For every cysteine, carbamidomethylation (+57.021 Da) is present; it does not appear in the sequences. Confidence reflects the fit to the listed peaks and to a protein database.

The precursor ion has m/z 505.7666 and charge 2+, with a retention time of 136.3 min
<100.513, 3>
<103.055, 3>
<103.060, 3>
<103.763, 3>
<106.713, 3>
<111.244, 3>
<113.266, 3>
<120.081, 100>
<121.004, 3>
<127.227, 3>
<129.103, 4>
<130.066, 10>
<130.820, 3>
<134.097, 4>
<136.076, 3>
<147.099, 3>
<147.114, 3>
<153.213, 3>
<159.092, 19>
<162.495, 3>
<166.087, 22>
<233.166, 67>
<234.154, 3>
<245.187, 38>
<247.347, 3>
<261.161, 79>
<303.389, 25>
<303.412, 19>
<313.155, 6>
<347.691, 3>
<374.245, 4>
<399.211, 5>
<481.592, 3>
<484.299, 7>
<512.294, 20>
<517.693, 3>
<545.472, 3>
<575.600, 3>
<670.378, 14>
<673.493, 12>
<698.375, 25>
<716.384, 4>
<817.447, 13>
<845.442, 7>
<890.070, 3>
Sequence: RQNLWFF (0.85)
Chemical formula: C50H67N13O10 | Monoisotopic mass: 1009.5134 Da | Matched intensity: 42% | Protein: LD24471p (LD24471, O77477) | Position in protein: 356-362 | Organism: Drosophila melanogaster
Fragment annotation:
- imm. F, 120.081
- imm. W, 159.092
- y1, 166.087
- y2, 313.155
- b3, 399.211
- a4, 484.299
- b4, 512.294
- a5, 670.378
- b5, 698.375
- a6, 817.447
- b6, 845.442

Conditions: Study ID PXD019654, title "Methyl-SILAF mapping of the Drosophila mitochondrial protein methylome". The sample was taken from Drosophila melanogaster. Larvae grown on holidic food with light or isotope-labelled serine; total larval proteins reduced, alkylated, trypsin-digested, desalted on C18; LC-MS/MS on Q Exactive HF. Proteolysis: trypsin. Precursors were fragmented using HCD.